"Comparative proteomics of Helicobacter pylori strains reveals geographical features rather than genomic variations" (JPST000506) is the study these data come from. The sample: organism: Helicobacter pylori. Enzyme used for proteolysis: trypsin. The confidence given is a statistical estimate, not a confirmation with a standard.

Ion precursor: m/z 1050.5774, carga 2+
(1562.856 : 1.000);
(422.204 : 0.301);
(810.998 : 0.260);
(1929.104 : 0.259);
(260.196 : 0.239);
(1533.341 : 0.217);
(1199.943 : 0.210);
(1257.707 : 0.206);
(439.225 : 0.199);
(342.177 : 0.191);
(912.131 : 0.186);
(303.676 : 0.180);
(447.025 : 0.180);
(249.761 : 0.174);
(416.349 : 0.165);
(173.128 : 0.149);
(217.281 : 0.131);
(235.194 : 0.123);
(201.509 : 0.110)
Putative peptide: VGANPVPHAQILQSVVDDLK - 0.90
Modified residues: none; Calculated mass: 2099.1375 Da; Mass error: +1.3 ppm; Share of listed intensity explained: 43%; Bond coverage: 4 of 19; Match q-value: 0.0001
Peak identities:
y2	260.196
y11	1257.707
y14	1562.856
b4	342.177
b5-NH3	422.204